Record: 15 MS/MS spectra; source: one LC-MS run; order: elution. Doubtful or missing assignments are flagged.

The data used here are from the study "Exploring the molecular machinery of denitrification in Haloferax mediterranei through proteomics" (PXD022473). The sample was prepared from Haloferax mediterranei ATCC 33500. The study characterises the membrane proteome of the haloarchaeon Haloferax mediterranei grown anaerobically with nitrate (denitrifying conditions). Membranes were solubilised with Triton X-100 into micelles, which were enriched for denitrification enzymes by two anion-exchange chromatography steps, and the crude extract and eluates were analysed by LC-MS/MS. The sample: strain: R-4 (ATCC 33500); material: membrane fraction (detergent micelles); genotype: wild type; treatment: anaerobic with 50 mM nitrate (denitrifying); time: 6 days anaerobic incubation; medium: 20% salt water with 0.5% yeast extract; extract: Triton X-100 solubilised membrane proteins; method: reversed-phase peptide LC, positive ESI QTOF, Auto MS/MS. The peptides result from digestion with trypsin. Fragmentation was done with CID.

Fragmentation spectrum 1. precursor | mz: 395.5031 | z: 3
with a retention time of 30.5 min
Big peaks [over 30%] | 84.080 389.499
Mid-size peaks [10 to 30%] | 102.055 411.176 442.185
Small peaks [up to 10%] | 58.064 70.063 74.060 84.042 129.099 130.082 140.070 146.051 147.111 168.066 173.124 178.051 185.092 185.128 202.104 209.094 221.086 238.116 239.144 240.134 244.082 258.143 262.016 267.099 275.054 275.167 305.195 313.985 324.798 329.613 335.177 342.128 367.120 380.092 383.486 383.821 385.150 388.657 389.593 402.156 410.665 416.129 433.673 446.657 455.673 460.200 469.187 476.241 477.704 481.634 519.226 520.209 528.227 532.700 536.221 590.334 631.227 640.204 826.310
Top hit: ETAPNFPDQK with a calcium ion in place of two protons (+37.947 Da); the site is not settled (90%)
Protein match: ABC transporter (HFX_1477, I3R4M5)
Marked peaks:
| m/z | ion |
|---|---|
| 389.499 | parent-H2O+++ |
| 84.080 | imm(K-NH3) |
| 102.055 | a1 |
| 442.185 | y7++ |
| 258.143 | y2-NH3 |
| 469.187 | y8-NH3++ |
| 70.063 | imm(P) |
| 147.111 | y1 |
| 528.227 | y9++ |
| 385.150 | y6-NH3++ |
| 433.673 | y7-NH3++ |
| 519.226 | y9-H2O++ |
| 275.167 | y2 |
| 477.704 | y8++ |
| 74.060 | y1++ |

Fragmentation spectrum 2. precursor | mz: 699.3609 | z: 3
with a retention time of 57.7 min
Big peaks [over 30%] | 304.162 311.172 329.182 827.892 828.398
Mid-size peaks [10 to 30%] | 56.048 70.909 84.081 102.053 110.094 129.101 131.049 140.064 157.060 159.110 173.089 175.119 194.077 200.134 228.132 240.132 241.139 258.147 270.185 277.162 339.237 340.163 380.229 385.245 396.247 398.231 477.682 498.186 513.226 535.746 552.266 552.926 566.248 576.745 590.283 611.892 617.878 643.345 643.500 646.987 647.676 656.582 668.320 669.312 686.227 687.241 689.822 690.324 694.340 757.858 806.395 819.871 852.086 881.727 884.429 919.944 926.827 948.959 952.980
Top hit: GVTAIPKATSEGHIEDNWK(carb) (25%)
Marked peaks:
| m/z | ion |
|---|---|
| 828.398 | y14++ iso1 |
| 827.892 | y14++ |
| 329.182 | b4 |
| 311.172 | b4-H2O |
| 884.429 | y15++ |
| 173.089 | y1-NH3 |
| 102.053 | imm(E) |
| 240.132 | b3-H2O |
| 84.081 | imm(K-NH3) |
| 258.147 | b3 |
| 129.101 | a2 |
| 919.944 | y16++ |
| 339.237 | internal IPK |
| 385.245 | internal VTAI |

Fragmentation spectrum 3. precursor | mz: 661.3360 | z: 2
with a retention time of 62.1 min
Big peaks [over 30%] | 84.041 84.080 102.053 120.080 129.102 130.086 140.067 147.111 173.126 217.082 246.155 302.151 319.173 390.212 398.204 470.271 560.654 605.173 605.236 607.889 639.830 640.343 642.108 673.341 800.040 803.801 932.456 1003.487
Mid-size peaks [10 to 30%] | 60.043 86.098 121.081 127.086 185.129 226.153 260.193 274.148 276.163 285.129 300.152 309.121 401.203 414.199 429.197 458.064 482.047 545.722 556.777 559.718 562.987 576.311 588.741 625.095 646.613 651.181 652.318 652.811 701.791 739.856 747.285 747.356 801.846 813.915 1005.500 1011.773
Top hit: FK(carb)ADELADEIK (75%); or (carb)-FKADELADEIK (10%)
These differ only in where the modification sits.
Protein match: 2-oxoglutarate synthase subunit KorA (korA, I3R2X3)
Marked peaks (top candidate):
| m/z | ion |
|---|---|
| 120.080 | imm(F) |
| 302.151 | b2-NH3 |
| 1003.487 | y9 |
| 319.173 | b2 |
| 129.102 | y1-H2O |
| 147.111 | y1 |
| 84.080 | imm(K-NH3) |
| 932.456 | y8 |
| 130.086 | y1-NH3 |
| 102.053 | imm(E) |
| 390.212 | b3 |
| 260.193 | y2 |
| 300.152 | internal LAD |
| 652.811 | parent-NH3++ |
| 747.356 | b6 |
| 652.318 | parent-H2O++ |
| 86.098 | imm(L/I) |

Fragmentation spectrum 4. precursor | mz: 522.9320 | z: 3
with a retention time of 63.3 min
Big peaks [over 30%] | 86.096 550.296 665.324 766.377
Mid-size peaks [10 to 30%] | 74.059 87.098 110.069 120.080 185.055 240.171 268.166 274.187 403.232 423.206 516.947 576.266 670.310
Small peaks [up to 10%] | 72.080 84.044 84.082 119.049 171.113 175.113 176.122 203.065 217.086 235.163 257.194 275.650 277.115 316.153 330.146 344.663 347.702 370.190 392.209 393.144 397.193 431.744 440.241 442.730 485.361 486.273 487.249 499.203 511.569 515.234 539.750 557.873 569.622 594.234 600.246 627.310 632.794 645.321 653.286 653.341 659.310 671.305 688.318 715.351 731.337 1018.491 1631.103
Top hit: (carb)-KLDSGGSLTDFEVR (55%); or K(carb)LDSGGSLTDFEVR (35%)
These differ only in where the modification sits.
Marked peaks (top candidate):
| m/z | ion |
|---|---|
| 86.096 | imm(L/I) |
| 550.296 | y4 |
| 766.377 | y6 |
| 665.324 | y5 |
| 274.187 | y2 |
| 670.310 | b7-H2O |
| 74.059 | imm(T) |
| 120.080 | imm(F) |
| 268.166 | b2-NH3 |
| 403.232 | y3 |
| 185.055 | internal DS-H2O |
| 87.098 | imm(L/I) iso1 |
| 671.305 | b7-NH3 |
| 344.663 | b7++ |
| 442.730 | b9-H2O++ |
| 688.318 | b7 |
| 84.082 | imm(K-NH3) |
| 257.194 | a2 |
| 632.794 | y12-H2O++ |
| 72.080 | imm(V) |
| 392.209 | b8-H2O++ |
| 84.044 | imm(E-H2O) |
| 487.249 | b4 |
| 275.650 | y4++ |
| 203.065 | internal DS |
| 277.115 | internal FE |

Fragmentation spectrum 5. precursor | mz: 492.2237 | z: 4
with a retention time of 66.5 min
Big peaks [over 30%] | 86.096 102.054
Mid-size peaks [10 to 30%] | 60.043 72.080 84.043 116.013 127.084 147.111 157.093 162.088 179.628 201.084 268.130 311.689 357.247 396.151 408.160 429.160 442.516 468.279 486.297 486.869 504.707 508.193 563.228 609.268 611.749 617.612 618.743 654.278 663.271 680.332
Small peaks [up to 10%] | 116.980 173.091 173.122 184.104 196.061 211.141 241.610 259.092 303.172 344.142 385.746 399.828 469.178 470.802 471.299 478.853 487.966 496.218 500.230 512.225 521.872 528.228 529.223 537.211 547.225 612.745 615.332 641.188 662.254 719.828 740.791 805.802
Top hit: SPDEVIAEVDEEEEPIK with a potassium ion in place of a proton (+37.956 Da) (unlocalised) (90%)
Protein match: Phosphoesterase (hflC, I3R2N0)
Marked peaks:
| m/z | ion |
|---|---|
| 102.054 | imm(E) |
| 86.096 | imm(L/I) |
| 357.247 | y3 |
| 72.080 | imm(V) |
| 663.271 | y11++ |
| 84.043 | imm(E-H2O) |
| 429.160 | b4 |
| 563.228 | y9++ |
| 486.297 | y4 |
| 654.278 | y11-H2O++ |
| 504.707 | y8-H2O++ |
| 60.043 | imm(S) |
| 147.111 | y1 |
| 468.279 | y4-H2O |
| 344.142 | internal DEV |
| 500.230 | a5 |
| 528.228 | b5 |
| 487.966 | parent-NH3++++ |
| 615.332 | y5 |
| 719.828 | y12++ |

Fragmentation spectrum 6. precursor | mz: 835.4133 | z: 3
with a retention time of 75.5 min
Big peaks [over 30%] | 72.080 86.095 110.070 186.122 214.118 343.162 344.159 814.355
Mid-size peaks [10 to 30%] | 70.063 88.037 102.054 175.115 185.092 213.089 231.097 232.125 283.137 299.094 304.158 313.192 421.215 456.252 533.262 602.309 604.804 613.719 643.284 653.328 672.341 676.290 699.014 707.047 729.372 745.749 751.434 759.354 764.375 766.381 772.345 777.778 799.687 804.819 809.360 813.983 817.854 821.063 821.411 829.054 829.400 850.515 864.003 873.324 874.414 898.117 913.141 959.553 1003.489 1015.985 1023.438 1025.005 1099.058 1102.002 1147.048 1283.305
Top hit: no peptide assigned

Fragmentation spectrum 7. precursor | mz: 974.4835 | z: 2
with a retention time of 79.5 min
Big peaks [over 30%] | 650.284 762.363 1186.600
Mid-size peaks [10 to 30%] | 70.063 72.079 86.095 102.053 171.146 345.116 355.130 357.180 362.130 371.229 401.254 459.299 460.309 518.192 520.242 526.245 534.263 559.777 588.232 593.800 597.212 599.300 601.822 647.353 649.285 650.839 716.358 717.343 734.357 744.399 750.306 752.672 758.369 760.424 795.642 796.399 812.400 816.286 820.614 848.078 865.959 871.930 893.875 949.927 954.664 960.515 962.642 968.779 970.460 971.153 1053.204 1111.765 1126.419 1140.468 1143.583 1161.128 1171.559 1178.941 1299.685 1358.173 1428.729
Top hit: GDLAYEIPEDASDLK(carb)LR (40%)
Marked peaks:
| m/z | ion |
|---|---|
| 1186.600 | y10 |
| 762.363 | b7 |
| 649.285 | b6 |
| 520.242 | b5 |
| 357.180 | b4 |
| 1428.729 | y12 |
| 593.800 | y10++ |
| 960.515 | y8 |
| 86.095 | imm(L/I) |
| 970.460 | b9-H2O |
| 70.063 | imm(P) |
| 796.399 | y13++ |
| 459.299 | y3 |
| 1299.685 | y11 |

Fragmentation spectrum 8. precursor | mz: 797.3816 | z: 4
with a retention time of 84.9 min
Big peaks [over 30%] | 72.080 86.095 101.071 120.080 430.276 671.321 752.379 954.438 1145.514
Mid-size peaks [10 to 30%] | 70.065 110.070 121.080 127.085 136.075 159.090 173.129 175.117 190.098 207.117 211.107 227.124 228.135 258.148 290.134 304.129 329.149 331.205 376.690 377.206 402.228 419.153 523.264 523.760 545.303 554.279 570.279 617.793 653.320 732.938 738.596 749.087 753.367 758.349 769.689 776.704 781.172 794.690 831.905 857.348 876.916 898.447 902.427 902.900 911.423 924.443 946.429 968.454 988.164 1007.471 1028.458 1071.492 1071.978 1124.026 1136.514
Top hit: no peptide assigned

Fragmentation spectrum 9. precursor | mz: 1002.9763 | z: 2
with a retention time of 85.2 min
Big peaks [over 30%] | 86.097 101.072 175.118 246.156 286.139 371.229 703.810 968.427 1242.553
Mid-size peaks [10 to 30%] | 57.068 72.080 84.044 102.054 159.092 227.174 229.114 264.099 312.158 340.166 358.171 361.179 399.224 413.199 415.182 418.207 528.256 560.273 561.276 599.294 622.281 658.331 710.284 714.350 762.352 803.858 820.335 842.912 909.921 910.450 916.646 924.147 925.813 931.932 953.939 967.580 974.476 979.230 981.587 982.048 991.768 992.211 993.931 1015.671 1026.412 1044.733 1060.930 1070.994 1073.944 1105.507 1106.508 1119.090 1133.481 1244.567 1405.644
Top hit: ADVIEAYHMVEWAAGDAR isolated at M+1 (99%)
Modified residues: none; Molecular formula: C88H130N24O28S; Protein match: Aldehyde dehydrogenase (putA, I3R3V2)
Marked peaks:
| m/z | ion |
|---|---|
| 246.156 | y2 |
| 175.118 | y1 |
| 286.139 | b3 |
| 86.097 | imm(L/I) |
| 371.229 | a4 |
| 1242.553 | y11 |
| 102.054 | imm(E) |
| 361.179 | y3 |
| 399.224 | b4 |
| 72.080 | imm(V) |
| 418.207 | y4 |
| 159.092 | imm(W) |
| 1106.508 | y10 iso1 |
| 599.294 | b6 |
| 1105.507 | y10 |
| 561.276 | y6 iso1 |
| 84.044 | imm(E-H2O) |
| 762.352 | b7 |
| 560.273 | y6 |
| 974.476 | y9 |
| 1405.644 | y12 |

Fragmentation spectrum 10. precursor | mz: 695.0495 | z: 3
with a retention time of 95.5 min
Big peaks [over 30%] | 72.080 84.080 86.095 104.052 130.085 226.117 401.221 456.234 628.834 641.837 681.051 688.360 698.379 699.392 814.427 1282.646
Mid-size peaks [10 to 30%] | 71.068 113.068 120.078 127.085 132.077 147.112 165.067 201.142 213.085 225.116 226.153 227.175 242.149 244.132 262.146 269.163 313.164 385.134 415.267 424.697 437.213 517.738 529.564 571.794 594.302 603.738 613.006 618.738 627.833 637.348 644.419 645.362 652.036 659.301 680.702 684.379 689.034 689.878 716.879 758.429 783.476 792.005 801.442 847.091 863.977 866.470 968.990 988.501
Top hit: none found

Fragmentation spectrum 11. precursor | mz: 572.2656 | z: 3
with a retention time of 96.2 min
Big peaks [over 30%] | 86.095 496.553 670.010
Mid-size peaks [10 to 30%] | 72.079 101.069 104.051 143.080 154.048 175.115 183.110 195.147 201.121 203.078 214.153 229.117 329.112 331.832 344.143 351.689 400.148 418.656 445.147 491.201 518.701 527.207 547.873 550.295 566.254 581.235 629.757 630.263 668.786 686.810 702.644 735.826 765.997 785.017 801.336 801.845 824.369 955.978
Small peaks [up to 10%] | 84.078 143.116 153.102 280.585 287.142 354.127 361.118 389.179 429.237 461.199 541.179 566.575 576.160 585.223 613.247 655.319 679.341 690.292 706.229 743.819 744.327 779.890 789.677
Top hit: LDDLPDEISEDLFR, carrying a potassium ion in place of a proton (+37.956 Da) at an undetermined site (40%)
Marked peaks:
| m/z | ion |
|---|---|
| 86.095 | imm(L/I) |
| 229.117 | b2 |
| 201.121 | a2 |
| 566.254 | parent-H2O+++ |
| 550.295 | y4 |
| 344.143 | b3 |
| 581.235 | y9++ |
| 801.336 | y13++ |
| 175.115 | y1 |
| 744.327 | y12++ iso1 |
| 679.341 | y5 |
| 743.819 | y12++ |
| 566.575 | parent-NH3+++ |

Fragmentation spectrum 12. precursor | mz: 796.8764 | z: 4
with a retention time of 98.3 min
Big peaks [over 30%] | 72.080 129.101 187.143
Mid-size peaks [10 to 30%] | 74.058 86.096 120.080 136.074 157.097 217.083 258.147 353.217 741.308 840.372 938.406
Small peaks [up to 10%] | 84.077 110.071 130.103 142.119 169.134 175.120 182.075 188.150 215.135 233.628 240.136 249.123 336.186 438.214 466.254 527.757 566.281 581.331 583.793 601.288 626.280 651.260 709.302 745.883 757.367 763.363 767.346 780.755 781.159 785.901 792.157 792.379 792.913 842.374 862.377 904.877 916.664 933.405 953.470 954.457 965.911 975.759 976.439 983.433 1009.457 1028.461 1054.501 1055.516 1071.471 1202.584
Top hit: GVTIDIAHQEFDTDEFYFTIVDC(cam)PGHR isolated at M+2 (90%)
Modified residues: carbamidomethylation on C23; Molecular formula: C142H204N36O46S; Protein match: Elongation factor 1-alpha (tef1A, I3R1H3)
Marked peaks:
| m/z | ion |
|---|---|
| 129.101 | a2 |
| 72.080 | imm(V) |
| 157.097 | b2 |
| 120.080 | imm(F) |
| 86.096 | imm(L/I) |
| 136.074 | imm(Y) |
| 74.058 | imm(T) |
| 840.372 | y7 |
| 353.217 | b4-H2O |
| 258.147 | b3 |
| 741.308 | y6 |
| 217.083 | internal DT |
| 130.103 | a2 iso1 |
| 626.280 | y5 |
| 1054.501 | y9 |
| 175.120 | y1 |
| 527.757 | y9++ |
| 1009.457 | y25+++ |
| 466.254 | y4 |
| 601.288 | y10++ |
| 953.470 | y8 |
| 249.123 | internal FT |
| 240.136 | b3-H2O |
| 975.759 | y24+++ |
| 581.331 | b6-H2O |
| 233.628 | y4++ |
| 110.071 | imm(H) |

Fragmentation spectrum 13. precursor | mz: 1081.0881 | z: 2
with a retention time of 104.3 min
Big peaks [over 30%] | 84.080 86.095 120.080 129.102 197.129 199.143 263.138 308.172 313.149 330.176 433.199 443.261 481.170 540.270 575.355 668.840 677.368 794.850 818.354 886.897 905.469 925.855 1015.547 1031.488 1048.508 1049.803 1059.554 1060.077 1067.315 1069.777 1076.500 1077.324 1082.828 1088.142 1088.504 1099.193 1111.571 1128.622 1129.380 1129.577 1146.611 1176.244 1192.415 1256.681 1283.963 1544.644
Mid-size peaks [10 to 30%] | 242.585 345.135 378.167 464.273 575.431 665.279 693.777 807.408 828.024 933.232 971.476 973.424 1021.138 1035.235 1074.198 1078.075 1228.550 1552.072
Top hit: (carb)-TGKLSFEVQLPEVDPAFIK (20%); or TGK(carb)LSFEVQLPEVDPAFIK (20%)
These differ only in where the modification sits.
Marked peaks (top candidate):
| m/z | ion |
|---|---|
| 1256.681 | y11 |
| 1015.547 | y9 |
| 575.355 | y5 |
| 1146.611 | b10 |
| 443.261 | b4 |
| 1129.577 | b10-NH3 |
| 86.095 | imm(L/I) |
| 84.080 | imm(K-NH3) |
| 677.368 | b6 |
| 1128.622 | y10 |
| 905.469 | b8 |
| 129.102 | y1-H2O |
| 120.080 | imm(F) |
| 330.176 | b3 |
| 313.149 | b3-NH3 |

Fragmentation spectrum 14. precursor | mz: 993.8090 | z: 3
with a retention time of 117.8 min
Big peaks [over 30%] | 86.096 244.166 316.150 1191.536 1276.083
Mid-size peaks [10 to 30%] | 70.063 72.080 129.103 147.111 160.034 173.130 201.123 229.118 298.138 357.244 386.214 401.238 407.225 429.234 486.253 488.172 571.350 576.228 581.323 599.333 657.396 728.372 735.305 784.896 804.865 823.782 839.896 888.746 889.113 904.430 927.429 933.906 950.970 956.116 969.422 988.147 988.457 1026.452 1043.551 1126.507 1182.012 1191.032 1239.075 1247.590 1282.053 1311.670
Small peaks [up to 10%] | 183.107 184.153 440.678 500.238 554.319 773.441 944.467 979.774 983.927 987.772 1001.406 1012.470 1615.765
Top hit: LSDIGIETVADLVGADAEEVGDDINVSPK with a calcium ion in place of two protons (+37.947 Da); the site is not settled (40%)
Marked peaks:
| m/z | ion |
|---|---|
| 86.096 | imm(L/I) |
| 316.150 | b3 |
| 244.166 | y2 |
| 1276.083 | y25++ |
| 1191.536 | y23++ iso1 |
| 401.238 | a4 |
| 72.080 | imm(V) |
| 429.234 | b4 |
| 201.123 | b2 |
| 70.063 | imm(P) |
| 298.138 | b3-H2O |
| 229.118 | internal DI |
| 1191.032 | y23++ |
| 173.130 | a2 |
| 927.429 | y9-NH3 |
| 147.111 | y1 |
| 1026.452 | y20++ |
| 1182.012 | y23-H2O++ |
| 1126.507 | y22++ |
| 581.323 | b6-H2O |
| 599.333 | b6 |
| 988.147 | parent-NH3+++ |
| 1043.551 | y10 |
| 1247.590 | y24++ |
| 129.103 | y1-H2O |
| 657.396 | y6 |
| 728.372 | b7 |
| 486.253 | b5 |
| 1239.075 | y24-NH3++ |
| 944.467 | y9 |
| 1615.765 | y16 |

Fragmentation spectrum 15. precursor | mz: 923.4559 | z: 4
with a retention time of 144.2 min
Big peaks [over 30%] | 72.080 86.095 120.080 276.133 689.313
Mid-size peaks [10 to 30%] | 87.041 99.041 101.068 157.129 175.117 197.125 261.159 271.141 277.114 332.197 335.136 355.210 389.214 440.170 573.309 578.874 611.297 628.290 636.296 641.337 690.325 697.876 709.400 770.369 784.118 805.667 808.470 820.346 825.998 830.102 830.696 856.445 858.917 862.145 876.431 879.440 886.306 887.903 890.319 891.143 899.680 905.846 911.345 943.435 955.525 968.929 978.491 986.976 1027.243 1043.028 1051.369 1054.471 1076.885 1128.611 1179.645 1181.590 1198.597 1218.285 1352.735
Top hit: AVTDAFGNVPSEFLDVGFALMDPVENFVTK(carb)YVR (40%)
Marked peaks:
| m/z | ion |
|---|---|
| 86.095 | imm(L/I) |
| 72.080 | imm(V) |
| 689.313 | internal PSEFLD |
| 276.133 | internal AFG |
| 120.080 | imm(F) |
| 175.117 | y1 |
| 808.470 | y6 |
| 697.876 | y11++ |
| 709.400 | y5 |
| 1181.590 | y9-NH3 |
| 332.197 | internal FAL |
| 271.141 | internal GNV |
| 955.525 | y7 |
| 355.210 | y5++ |